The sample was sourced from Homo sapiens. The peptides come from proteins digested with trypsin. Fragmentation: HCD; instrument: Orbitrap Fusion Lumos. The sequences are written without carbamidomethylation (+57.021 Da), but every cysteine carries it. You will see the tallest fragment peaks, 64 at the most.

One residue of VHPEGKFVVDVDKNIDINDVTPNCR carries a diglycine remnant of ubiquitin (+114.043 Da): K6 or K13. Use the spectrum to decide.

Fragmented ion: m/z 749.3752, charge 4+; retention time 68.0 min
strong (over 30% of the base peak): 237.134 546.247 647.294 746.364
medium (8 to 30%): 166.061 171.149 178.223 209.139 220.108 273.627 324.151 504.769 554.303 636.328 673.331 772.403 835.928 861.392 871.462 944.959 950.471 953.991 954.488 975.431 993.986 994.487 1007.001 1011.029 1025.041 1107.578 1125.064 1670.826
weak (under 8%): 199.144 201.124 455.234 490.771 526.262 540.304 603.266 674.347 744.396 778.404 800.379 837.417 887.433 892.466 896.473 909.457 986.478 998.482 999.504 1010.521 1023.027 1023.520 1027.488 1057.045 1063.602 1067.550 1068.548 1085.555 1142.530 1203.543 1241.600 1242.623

The modification is located at K6, i.e. VHPEGK[+114.0429]FVVDVDKNIDINDVTPNCR. ion(s): b8++ at 504.769, b9++ at 554.303 and y17++ at 993.986 | fits: K6 | does not fit: K13.

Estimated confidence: confident
Identified fragments: 171.149: internal VV-CO | 199.144: internal VV | 201.124: internal VT | 209.139: a2 | 237.134: b2 | 273.627: y4++ | 324.151: y5++ | 455.234: b7++ | 504.769: b8++ | 526.262: internal PEGK[+114.0429] | 546.247: y4 | 554.303: b9++ | 636.328: b16+++ | 647.294: y5 | 673.331: internal PEGK[+114.0429]F | 746.364: y6 | 772.403: internal PEGK[+114.0429]FV | 861.392: y7 | 896.473: b15++ | 909.457: b7 | 953.991: b16++ | 954.488: b16++ isotope | 975.431: y8 | 993.986: y17++ | 994.487: y17++ isotope | 1010.521: b17++ | 1011.029: b17++ isotope | 1067.550: b18++ | 1125.064: b19++ | 1203.543: y10